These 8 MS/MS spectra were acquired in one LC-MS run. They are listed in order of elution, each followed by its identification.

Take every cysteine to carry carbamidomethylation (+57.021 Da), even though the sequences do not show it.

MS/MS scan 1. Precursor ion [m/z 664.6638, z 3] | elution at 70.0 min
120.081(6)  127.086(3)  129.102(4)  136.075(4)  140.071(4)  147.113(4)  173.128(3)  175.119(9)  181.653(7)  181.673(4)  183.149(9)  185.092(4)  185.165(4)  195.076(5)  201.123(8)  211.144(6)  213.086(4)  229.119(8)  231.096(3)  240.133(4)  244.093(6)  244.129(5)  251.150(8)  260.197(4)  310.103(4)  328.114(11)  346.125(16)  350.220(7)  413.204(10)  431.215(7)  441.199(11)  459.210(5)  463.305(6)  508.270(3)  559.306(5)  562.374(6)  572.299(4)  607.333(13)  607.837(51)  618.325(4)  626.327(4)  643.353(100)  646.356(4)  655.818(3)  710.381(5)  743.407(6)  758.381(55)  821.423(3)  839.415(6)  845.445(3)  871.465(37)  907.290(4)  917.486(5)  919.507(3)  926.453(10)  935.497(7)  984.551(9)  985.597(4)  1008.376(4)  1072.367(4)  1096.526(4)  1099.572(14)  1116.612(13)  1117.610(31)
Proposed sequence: LHVIVGDSNMSETTTM(ox)LK
Estimated confidence: 90%
PTMs: oxidation on M16; Calculated monoisotopic mass: 1990.9704 Da; Matched intensity: 12%; Backbone bonds with an ion: 10 of 17; Taxon: Mycobacterium tuberculosis; Residues the ladder does not order: L1-H2, G6-N9, T13-M16
Peak identities:
120.081(6) [?]  127.086(3) [?]  129.102(4) [y1-H2O]  136.075(4) [?]  140.071(4) [?]  147.113(4) [y1]  173.128(3) [?]  175.119(9) [?]  181.653(7) [?]  181.673(4) [?]  183.149(9) [?]  185.092(4) [?]  185.165(4) [?]  195.076(5) [?]  201.123(8) [?]  211.144(6) [?]  213.086(4) [?]  229.119(8) [?]  231.096(3) [?]  240.133(4) [?]  244.093(6) [?]  244.129(5) [?]  251.150(8) [b2]  260.197(4) [y2]  310.103(4) [?]  328.114(11) [?]  346.125(16) [?]  350.220(7) [b3]  413.204(10) [?]  431.215(7) [?]  441.199(11) [?]  459.210(5) [?]  463.305(6) [b4]  508.270(3) [?]  559.306(5) [?]  562.374(6) [b5]  572.299(4) [?]  607.333(13) [?]  607.837(51) [?]  618.325(4) [?]  626.327(4) [?]  643.353(100) [?]  646.356(4) [?]  655.818(3) [?]  710.381(5) [y6]  743.407(6) [?]  758.381(55) [?]  821.423(3) [y7-H2O]  839.415(6) [y7]  845.445(3) [?]  871.465(37) [?]  907.290(4) [?]  917.486(5) [b9-H2O]  919.507(3) [?]  926.453(10) [y8]  935.497(7) [b9]  984.551(9) [?]  985.597(4) [?]  1008.376(4) [?]  1072.367(4) [?]  1096.526(4) [?]  1099.572(14) [?]  1116.612(13) [?]  1117.610(31) [?]
Probably co-isolated: ETDLLDPANSVR [z=2] - 175.119 = y1, 231.096 = b2, 346.125 = b3, 459.210 = b4, 643.353 = y6, 758.381 = y7, 871.465 = y8, 984.551 = y9, 1099.572 = y10

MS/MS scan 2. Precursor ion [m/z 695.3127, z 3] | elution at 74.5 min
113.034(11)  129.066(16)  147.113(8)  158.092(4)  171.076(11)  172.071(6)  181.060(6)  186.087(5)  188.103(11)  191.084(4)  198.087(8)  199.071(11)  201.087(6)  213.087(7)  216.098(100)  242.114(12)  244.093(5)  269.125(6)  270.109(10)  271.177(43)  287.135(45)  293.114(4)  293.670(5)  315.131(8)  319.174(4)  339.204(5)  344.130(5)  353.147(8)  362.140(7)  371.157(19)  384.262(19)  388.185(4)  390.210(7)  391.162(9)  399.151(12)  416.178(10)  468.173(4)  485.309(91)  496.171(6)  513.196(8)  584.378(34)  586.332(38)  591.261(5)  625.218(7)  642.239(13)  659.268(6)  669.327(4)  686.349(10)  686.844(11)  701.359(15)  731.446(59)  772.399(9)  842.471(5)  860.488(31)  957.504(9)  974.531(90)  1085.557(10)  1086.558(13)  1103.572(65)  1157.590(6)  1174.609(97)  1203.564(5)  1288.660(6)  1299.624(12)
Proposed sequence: (ac)-TSMYEQVDTNTADPVAGSR
Estimated confidence: 90%
PTMs: acetylation on the N-terminus; Calculated monoisotopic mass: 2082.9164 Da; Matched intensity: 9%; Backbone bonds with an ion: 7 of 18; Taxon: Mycobacterium tuberculosis; Residues the ladder does not order: T1-M3, Y4-V7, D8-T11, P14-V15, G17-R19
Peak identities:
113.034(11) [?]  129.066(16) [?]  147.113(8) [?]  158.092(4) [y1-NH3]  171.076(11) [?]  172.071(6) [?]  181.060(6) [?]  186.087(5) [?]  188.103(11) [?]  191.084(4) [?]  198.087(8) [?]  199.071(11) [?]  201.087(6) [?]  213.087(7) [b2-H2O]  216.098(100) [?]  242.114(12) [?]  244.093(5) [?]  269.125(6) [?]  270.109(10) [?]  271.177(43) [?]  287.135(45) [?]  293.114(4) [?]  293.670(5) [y6 2+]  315.131(8) [?]  319.174(4) [y3]  339.204(5) [?]  344.130(5) [b3-H2O]  353.147(8) [?]  362.140(7) [b3]  371.157(19) [?]  384.262(19) [?]  388.185(4) [?]  390.210(7) [y4]  391.162(9) [?]  399.151(12) [?]  416.178(10) [?]  468.173(4) [?]  485.309(91) [?]  496.171(6) [?]  513.196(8) [?]  584.378(34) [?]  586.332(38) [y6]  591.261(5) [?]  625.218(7) [?]  642.239(13) [?]  659.268(6) [?]  669.327(4) [?]  686.349(10) [?]  686.844(11) [?]  701.359(15) [y7]  731.446(59) [?]  772.399(9) [y8]  842.471(5) [?]  860.488(31) [?]  957.504(9) [?]  974.531(90) [?]  1085.557(10) [?]  1086.558(13) [?]  1103.572(65) [?]  1157.590(6) [?]  1174.609(97) [?]  1203.564(5) [y12]  1288.660(6) [?]  1299.624(12) [?]

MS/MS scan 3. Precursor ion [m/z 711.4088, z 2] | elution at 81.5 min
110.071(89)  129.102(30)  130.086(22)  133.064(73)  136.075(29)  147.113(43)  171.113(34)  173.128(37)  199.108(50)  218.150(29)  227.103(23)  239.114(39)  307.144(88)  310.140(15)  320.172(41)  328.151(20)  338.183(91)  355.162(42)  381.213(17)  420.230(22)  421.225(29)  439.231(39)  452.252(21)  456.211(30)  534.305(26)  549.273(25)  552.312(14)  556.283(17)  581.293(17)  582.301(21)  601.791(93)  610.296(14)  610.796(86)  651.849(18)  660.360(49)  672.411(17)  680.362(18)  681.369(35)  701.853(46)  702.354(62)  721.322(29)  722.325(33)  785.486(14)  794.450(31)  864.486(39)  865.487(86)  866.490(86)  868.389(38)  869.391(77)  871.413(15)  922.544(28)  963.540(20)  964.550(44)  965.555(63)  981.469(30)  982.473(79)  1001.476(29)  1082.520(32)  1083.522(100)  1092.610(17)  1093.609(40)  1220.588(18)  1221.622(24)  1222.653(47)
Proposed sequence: SLDAIHLAAAAQIK
Estimated confidence: 90%
PTMs: none; Calculated monoisotopic mass: 1420.8038 Da; Matched intensity: 12%; Backbone bonds with an ion: 5 of 13; Taxon: Mycobacterium tuberculosis; Residues the ladder does not order: S1-I5, A11-I13
Peak identities:
110.071(89) [H immonium]  129.102(30) [y1-H2O]  130.086(22) [y1-NH3]  133.064(73) [?]  136.075(29) [?]  147.113(43) [y1]  171.113(34) [?]  173.128(37) [a2]  199.108(50) [?]  218.150(29) [?]  227.103(23) [?]  239.114(39) [?]  307.144(88) [?]  310.140(15) [?]  320.172(41) [?]  328.151(20) [?]  338.183(91) [?]  355.162(42) [?]  381.213(17) [?]  420.230(22) [?]  421.225(29) [?]  439.231(39) [?]  452.252(21) [?]  456.211(30) [?]  534.305(26) [?]  549.273(25) [?]  552.312(14) [?]  556.283(17) [?]  581.293(17) [?]  582.301(21) [?]  601.791(93) [?]  610.296(14) [?]  610.796(86) [?]  651.849(18) [?]  660.360(49) [?]  672.411(17) [y7]  680.362(18) [?]  681.369(35) [?]  701.853(46) [?]  702.354(62) [?]  721.322(29) [?]  722.325(33) [?]  785.486(14) [y8]  794.450(31) [?]  864.486(39) [?]  865.487(86) [?]  866.490(86) [?]  868.389(38) [?]  869.391(77) [?]  871.413(15) [?]  922.544(28) [y9]  963.540(20) [b10]  964.550(44) [?]  965.555(63) [?]  981.469(30) [?]  982.473(79) [?]  1001.476(29) [?]  1082.520(32) [?]  1083.522(100) [?]  1092.610(17) [?]  1093.609(40) [?]  1220.588(18) [?]  1221.622(24) [?]  1222.653(47) [?]
Probably co-isolated: SLHTLFGDELCK [z=2] - 307.144 = y2, 338.183 = b3, 420.230 = y3, 439.231 = b4, 549.273 = y4, 552.312 = b5, 721.322 = y6, 868.389 = y7, 981.469 = y8, 1082.520 = y9

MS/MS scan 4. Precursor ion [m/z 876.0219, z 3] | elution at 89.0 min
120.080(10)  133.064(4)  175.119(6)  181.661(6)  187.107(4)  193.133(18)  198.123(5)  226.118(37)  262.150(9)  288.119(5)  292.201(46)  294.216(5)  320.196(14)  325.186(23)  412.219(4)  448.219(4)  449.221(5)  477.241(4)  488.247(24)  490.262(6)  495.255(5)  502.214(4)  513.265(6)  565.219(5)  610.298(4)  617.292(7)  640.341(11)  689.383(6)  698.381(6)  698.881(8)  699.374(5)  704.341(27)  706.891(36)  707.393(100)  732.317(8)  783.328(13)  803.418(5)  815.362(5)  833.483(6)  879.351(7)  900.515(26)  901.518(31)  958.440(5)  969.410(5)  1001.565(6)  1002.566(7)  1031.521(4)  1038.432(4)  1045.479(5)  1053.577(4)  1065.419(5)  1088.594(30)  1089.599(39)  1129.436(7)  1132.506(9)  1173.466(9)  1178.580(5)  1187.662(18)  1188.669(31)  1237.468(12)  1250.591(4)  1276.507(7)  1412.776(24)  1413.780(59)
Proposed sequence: DTSDQHVWCFLGDGEM(ox)DEPESR
Estimated confidence: 90%
PTMs: oxidation on M16; Calculated monoisotopic mass: 2625.0384 Da; Matched intensity: 16%; Backbone bonds with an ion: 12 of 21; Taxon: Mycobacterium tuberculosis; Residues the ladder does not order: D1-V7, G12-D13, G14-E15, P19-E20
Peak identities:
120.080(10) [F immonium]  133.064(4) [?]  175.119(6) [y1]  181.661(6) [?]  187.107(4) [?]  193.133(18) [?]  198.123(5) [?]  226.118(37) [?]  262.150(9) [y2]  288.119(5) [?]  292.201(46) [?]  294.216(5) [?]  320.196(14) [?]  325.186(23) [?]  412.219(4) [?]  448.219(4) [?]  449.221(5) [?]  477.241(4) [?]  488.247(24) [y4]  490.262(6) [?]  495.255(5) [?]  502.214(4) [?]  513.265(6) [?]  565.219(5) [b9 2+]  610.298(4) [?]  617.292(7) [y5]  640.341(11) [?]  689.383(6) [?]  698.381(6) [?]  698.881(8) [?]  699.374(5) [?]  704.341(27) [?]  706.891(36) [?]  707.393(100) [?]  732.317(8) [y6]  783.328(13) [b7]  803.418(5) [?]  815.362(5) [?]  833.483(6) [?]  879.351(7) [y7]  900.515(26) [?]  901.518(31) [?]  958.440(5) [?]  969.410(5) [b8]  1001.565(6) [?]  1002.566(7) [?]  1031.521(4) [?]  1038.432(4) [?]  1045.479(5) [?]  1053.577(4) [?]  1065.419(5) [y9]  1088.594(30) [?]  1089.599(39) [?]  1129.436(7) [b9]  1132.506(9) [?]  1173.466(9) [y11-CH4SO]  1178.580(5) [?]  1187.662(18) [?]  1188.669(31) [?]  1237.468(12) [y11]  1250.591(4) [?]  1276.507(7) [b10]  1412.776(24) [?]  1413.780(59) [?]

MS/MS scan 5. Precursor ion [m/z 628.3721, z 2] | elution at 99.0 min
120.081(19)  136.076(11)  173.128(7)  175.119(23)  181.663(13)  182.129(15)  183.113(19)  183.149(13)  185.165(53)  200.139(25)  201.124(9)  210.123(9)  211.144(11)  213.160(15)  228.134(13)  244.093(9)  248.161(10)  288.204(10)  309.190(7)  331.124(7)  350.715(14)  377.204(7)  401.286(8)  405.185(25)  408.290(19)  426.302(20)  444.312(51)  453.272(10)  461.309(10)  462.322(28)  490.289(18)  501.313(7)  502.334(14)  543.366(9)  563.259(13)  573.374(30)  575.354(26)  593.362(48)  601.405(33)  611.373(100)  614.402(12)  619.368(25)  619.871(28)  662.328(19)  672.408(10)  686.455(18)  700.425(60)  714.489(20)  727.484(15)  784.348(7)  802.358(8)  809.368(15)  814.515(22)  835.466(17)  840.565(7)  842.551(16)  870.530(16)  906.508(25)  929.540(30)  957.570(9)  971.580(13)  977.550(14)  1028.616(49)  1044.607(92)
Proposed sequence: QVVDQLATLLR
Estimated confidence: 99%
PTMs: none; Calculated monoisotopic mass: 1254.7296 Da; Matched intensity: 23%; Backbone bonds with an ion: 9 of 10; Taxon: Mycobacterium tuberculosis; Residues the ladder does not order: Q1-V2
Peak identities:
120.081(19) [?]  136.076(11) [?]  173.128(7) [?]  175.119(23) [y1]  181.663(13) [?]  182.129(15) [?]  183.113(19) [?]  183.149(13) [?]  185.165(53) [?]  200.139(25) [a2]  201.124(9) [?]  210.123(9) [b2-H2O]  211.144(11) [?]  213.160(15) [?]  228.134(13) [b2]  244.093(9) [?]  248.161(10) [?]  288.204(10) [y2]  309.190(7) [b3-H2O]  331.124(7) [?]  350.715(14) [?]  377.204(7) [?]  401.286(8) [y3]  405.185(25) [?]  408.290(19) [?]  426.302(20) [?]  444.312(51) [?]  453.272(10) [?]  461.309(10) [?]  462.322(28) [?]  490.289(18) [?]  501.313(7) [?]  502.334(14) [y4]  543.366(9) [?]  563.259(13) [?]  573.374(30) [y5]  575.354(26) [?]  593.362(48) [?]  601.405(33) [?]  611.373(100) [?]  614.402(12) [?]  619.368(25) [precursor-H2O 2+]  619.871(28) [precursor-H2O 2+ isotope]  662.328(19) [?]  672.408(10) [?]  686.455(18) [y6]  700.425(60) [?]  714.489(20) [?]  727.484(15) [?]  784.348(7) [?]  802.358(8) [?]  809.368(15) [?]  814.515(22) [y7]  835.466(17) [?]  840.565(7) [?]  842.551(16) [?]  870.530(16) [?]  906.508(25) [?]  929.540(30) [y8]  957.570(9) [?]  971.580(13) [?]  977.550(14) [?]  1028.616(49) [y9]  1044.607(92) [?]
Probably co-isolated: LSDDLGGGSLTGLPIIETK [z=3] - 201.124 = b2, 248.161 = y2, 377.204 = y3, 490.289 = y4, 700.425 = y6, 802.358 = b9, 870.530 = y8, 971.580 = y9

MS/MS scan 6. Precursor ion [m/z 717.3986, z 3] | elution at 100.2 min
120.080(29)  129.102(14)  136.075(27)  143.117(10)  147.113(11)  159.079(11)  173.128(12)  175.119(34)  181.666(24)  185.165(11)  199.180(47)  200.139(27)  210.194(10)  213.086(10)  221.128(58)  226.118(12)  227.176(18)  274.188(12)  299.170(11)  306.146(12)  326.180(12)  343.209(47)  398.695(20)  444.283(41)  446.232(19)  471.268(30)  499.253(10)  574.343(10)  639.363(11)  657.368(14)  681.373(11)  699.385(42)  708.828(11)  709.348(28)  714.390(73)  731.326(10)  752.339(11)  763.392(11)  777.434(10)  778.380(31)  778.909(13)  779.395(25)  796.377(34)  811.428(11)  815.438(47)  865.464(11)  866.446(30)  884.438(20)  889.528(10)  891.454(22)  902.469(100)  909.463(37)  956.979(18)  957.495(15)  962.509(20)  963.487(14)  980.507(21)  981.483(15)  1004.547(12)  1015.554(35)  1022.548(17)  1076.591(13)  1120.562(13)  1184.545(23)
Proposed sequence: IIPASAGPLDSLISTGSVQPAR
Estimated confidence: 90%
PTMs: none; Calculated monoisotopic mass: 2149.1743 Da; Matched intensity: 37%; Backbone bonds with an ion: 10 of 21; Taxon: Mycobacterium tuberculosis; Residues the ladder does not order: P3-S11, S17-V18, P20-A21
Peak identities:
120.080(29) [?]  129.102(14) [?]  136.075(27) [?]  143.117(10) [?]  147.113(11) [?]  159.079(11) [?]  173.128(12) [?]  175.119(34) [y1]  181.666(24) [?]  185.165(11) [?]  199.180(47) [a2]  200.139(27) [?]  210.194(10) [?]  213.086(10) [?]  221.128(58) [?]  226.118(12) [internal AGP]  227.176(18) [b2]  274.188(12) [?]  299.170(11) [?]  306.146(12) [?]  326.180(12) [y3-NH3]  343.209(47) [y3]  398.695(20) [?]  444.283(41) [?]  446.232(19) [?]  471.268(30) [y4]  499.253(10) [?]  574.343(10) [?]  639.363(11) [y6-H2O]  657.368(14) [y6]  681.373(11) [?]  699.385(42) [?]  708.828(11) [?]  709.348(28) [?]  714.390(73) [y7]  731.326(10) [?]  752.339(11) [?]  763.392(11) [?]  777.434(10) [?]  778.380(31) [?]  778.909(13) [?]  779.395(25) [?]  796.377(34) [?]  811.428(11) [?]  815.438(47) [y8]  865.464(11) [?]  866.446(30) [?]  884.438(20) [?]  889.528(10) [?]  891.454(22) [?]  902.469(100) [y9]  909.463(37) [?]  956.979(18) [?]  957.495(15) [?]  962.509(20) [y20 2+]  963.487(14) [?]  980.507(21) [?]  981.483(15) [?]  1004.547(12) [b11-H2O]  1015.554(35) [y10]  1022.548(17) [b11]  1076.591(13) [?]  1120.562(13) [?]  1184.545(23) [?]

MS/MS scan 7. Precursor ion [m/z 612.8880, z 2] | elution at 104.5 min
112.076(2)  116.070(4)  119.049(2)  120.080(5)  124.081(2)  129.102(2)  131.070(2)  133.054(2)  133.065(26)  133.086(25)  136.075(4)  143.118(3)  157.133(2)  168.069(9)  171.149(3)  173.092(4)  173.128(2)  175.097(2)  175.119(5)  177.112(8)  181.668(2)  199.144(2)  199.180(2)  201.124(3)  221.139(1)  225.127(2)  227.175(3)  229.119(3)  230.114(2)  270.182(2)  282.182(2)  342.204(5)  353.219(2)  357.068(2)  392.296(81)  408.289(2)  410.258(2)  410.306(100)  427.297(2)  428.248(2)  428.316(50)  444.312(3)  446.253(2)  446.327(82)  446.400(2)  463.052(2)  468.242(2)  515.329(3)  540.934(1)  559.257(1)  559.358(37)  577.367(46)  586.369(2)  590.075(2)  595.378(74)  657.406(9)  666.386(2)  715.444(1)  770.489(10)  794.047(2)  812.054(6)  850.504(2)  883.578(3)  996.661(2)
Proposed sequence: LDLLLAQAIVR
Estimated confidence: 90%
PTMs: none; Calculated monoisotopic mass: 1223.7602 Da; Matched intensity: 6%; Backbone bonds with an ion: 6 of 10; Taxon: Mycobacterium tuberculosis; Residues the ladder does not order: L1-D2, Q7-V10
Peak identities:
112.076(2) [?]  116.070(4) [?]  119.049(2) [?]  120.080(5) [?]  124.081(2) [?]  129.102(2) [?]  131.070(2) [?]  133.054(2) [?]  133.065(26) [?]  133.086(25) [?]  136.075(4) [?]  143.118(3) [?]  157.133(2) [?]  168.069(9) [?]  171.149(3) [?]  173.092(4) [?]  173.128(2) [?]  175.097(2) [?]  175.119(5) [y1]  177.112(8) [?]  181.668(2) [?]  199.144(2) [?]  199.180(2) [?]  201.124(3) [a2]  221.139(1) [?]  225.127(2) [?]  227.175(3) [?]  229.119(3) [b2]  230.114(2) [?]  270.182(2) [?]  282.182(2) [?]  342.204(5) [b3]  353.219(2) [?]  357.068(2) [?]  392.296(81) [?]  408.289(2) [?]  410.258(2) [?]  410.306(100) [?]  427.297(2) [?]  428.248(2) [?]  428.316(50) [?]  444.312(3) [?]  446.253(2) [?]  446.327(82) [?]  446.400(2) [?]  463.052(2) [?]  468.242(2) [?]  515.329(3) [?]  540.934(1) [?]  559.257(1) [?]  559.358(37) [?]  577.367(46) [?]  586.369(2) [y5]  590.075(2) [?]  595.378(74) [?]  657.406(9) [y6]  666.386(2) [?]  715.444(1) [?]  770.489(10) [y7]  794.047(2) [?]  812.054(6) [?]  850.504(2) [?]  883.578(3) [y8]  996.661(2) [y9]
Probably co-isolated: VVAIDPALAFGGP [z=2] - 116.070 = y1, 173.092 = y2, 199.144 = b2, 230.114 = y3, 270.182 = b3, 666.386 = b7, 850.504 = b9

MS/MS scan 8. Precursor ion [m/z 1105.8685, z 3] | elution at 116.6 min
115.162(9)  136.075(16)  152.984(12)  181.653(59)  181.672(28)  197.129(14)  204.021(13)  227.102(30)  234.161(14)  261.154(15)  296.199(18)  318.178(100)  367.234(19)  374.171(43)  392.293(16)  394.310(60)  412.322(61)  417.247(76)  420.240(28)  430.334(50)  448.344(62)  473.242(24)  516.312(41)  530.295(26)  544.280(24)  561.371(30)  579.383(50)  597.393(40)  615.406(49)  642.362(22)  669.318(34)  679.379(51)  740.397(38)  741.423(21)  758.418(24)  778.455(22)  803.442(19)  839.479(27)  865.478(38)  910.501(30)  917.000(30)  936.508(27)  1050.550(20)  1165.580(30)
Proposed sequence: LTPEFVAPVVAYLCTEECADNASVYVVGGGK
Estimated confidence: 90%
PTMs: only the fixed ones; Calculated monoisotopic mass: 3314.5839 Da; Matched intensity: 46%; Backbone bonds with an ion: 11 of 30; Taxon: Mycobacterium tuberculosis; Residues the ladder does not order: L1-A7, P8-A19, G29-K31
Peak identities:
115.162(9) [?]  136.075(16) [Y immonium]  152.984(12) [?]  181.653(59) [?]  181.672(28) [?]  197.129(14) [b2-H2O]  204.021(13) [?]  227.102(30) [?]  234.161(14) [?]  261.154(15) [y3]  296.199(18) [internal PVV]  318.178(100) [y4]  367.234(19) [internal VAPV]  374.171(43) [internal PEF]  392.293(16) [?]  394.310(60) [?]  412.322(61) [?]  417.247(76) [y5]  420.240(28) [?]  430.334(50) [?]  448.344(62) [?]  473.242(24) [internal PEFV]  516.312(41) [y6]  530.295(26) [internal PVVAY]  544.280(24) [internal PEFVA]  561.371(30) [?]  579.383(50) [?]  597.393(40) [?]  615.406(49) [?]  642.362(22) [?]  669.318(34) [?]  679.379(51) [y7]  740.397(38) [b7-H2O]  741.423(21) [?]  758.418(24) [b7]  778.455(22) [y8]  803.442(19) [?]  839.479(27) [?]  865.478(38) [y9]  910.501(30) [?]  917.000(30) [?]  936.508(27) [y10]  1050.550(20) [y11]  1165.580(30) [y12]

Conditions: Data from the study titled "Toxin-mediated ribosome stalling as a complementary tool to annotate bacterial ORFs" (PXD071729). The sample originates from Mycobacterium tuberculosis H37Rv. The peptides come from proteins digested with trypsin. Instrument used: Orbitrap Eclipse.